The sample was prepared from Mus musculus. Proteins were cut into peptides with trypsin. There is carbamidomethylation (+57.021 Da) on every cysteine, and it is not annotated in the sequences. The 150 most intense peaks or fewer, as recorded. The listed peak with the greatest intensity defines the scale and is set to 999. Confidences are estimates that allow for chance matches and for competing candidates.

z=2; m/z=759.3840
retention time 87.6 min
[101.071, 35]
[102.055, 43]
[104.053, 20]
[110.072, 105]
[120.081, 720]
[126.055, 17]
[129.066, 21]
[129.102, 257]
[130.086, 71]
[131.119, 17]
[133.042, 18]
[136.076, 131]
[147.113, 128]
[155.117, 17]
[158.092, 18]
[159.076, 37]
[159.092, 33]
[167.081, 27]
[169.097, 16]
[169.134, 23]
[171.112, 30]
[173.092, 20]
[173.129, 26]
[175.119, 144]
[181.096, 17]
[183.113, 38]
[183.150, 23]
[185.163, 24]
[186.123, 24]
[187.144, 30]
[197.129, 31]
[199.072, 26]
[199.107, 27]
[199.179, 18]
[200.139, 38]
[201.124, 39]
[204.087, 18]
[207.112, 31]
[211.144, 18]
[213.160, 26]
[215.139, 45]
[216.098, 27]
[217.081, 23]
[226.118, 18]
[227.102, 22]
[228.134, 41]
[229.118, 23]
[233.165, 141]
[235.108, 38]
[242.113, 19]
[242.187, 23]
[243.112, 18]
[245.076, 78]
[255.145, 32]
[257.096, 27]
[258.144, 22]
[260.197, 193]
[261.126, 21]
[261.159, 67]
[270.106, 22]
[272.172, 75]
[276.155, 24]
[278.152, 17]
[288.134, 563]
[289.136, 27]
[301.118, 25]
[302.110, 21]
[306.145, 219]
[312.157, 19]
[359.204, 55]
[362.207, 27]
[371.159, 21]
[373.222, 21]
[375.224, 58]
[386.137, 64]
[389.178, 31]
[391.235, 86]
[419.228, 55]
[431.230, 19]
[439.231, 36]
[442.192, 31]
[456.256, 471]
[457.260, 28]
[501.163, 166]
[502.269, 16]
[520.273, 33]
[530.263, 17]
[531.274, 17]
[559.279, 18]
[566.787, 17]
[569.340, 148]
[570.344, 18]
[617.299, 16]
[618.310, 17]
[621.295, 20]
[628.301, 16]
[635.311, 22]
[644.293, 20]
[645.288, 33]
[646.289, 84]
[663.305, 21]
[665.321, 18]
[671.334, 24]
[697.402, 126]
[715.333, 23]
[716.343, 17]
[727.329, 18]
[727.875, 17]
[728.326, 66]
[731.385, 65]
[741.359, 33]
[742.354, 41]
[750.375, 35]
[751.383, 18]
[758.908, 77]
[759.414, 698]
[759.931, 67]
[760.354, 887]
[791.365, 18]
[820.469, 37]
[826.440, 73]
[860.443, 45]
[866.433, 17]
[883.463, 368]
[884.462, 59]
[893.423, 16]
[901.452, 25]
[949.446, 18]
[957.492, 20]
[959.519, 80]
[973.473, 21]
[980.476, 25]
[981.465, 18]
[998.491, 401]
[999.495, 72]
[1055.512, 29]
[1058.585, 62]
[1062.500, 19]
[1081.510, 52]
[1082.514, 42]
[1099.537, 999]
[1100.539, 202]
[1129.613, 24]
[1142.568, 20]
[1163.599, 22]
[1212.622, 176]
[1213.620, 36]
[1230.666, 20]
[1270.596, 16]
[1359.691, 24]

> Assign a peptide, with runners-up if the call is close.
ASFITDGEQLPSPR [confident]

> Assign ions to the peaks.
101.071 -> imm Q | 102.055 -> imm E | 120.081 -> imm F | 158.092 -> y1-NH3 | 159.076 -> b2 | 175.119 -> y1 | 183.150 -> internal LP-CO | 187.144 -> internal IT-CO | 197.129 -> internal IT-H2O | 199.072 -> internal TD-H2O | 207.112 -> internal SF-CO | 211.144 -> internal LP | 215.139 -> internal IT | 217.081 -> internal TD | 233.165 -> internal FI-CO | 235.108 -> internal SF | 255.145 -> y2-NH3 | 261.159 -> internal FI | 272.172 -> y2 | 278.152 -> a3 | 288.134 -> b3-H2O | 289.136 -> b3-H2O isotope | 306.145 -> b3 | 359.204 -> y3 | 362.207 -> internal FIT | 391.235 -> a4 | 419.228 -> b4 | 439.231 -> y4-NH3 | 456.256 -> y4 | 457.260 -> y4 isotope | 502.269 -> b5-H2O | 520.273 -> b5 | 569.340 -> y5 | 570.344 -> y5 isotope | 617.299 -> b6-H2O | 697.402 -> y6 | 750.375 -> p-H2O(2+) | 826.440 -> y7 | 866.433 -> y8-NH3 | 883.463 -> y8 | 884.462 -> y8 isotope | 980.476 -> y9-H2O | 981.465 -> y9-NH3 | 998.491 -> y9 | 999.495 -> y9 isotope | 1062.500 -> b10 | 1099.537 -> y10 | 1100.539 -> y10 isotope | 1212.622 -> y11 | 1213.620 -> y11 isotope | 1359.691 -> y12

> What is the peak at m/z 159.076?
The annotation at m/z 159.076 is b2, which stands for the first 2 residues (AS), charge 1+.

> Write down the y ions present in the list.
y1, y2, y3, y4, y5, y6, y7, y8, y9, y10, y11 and y12.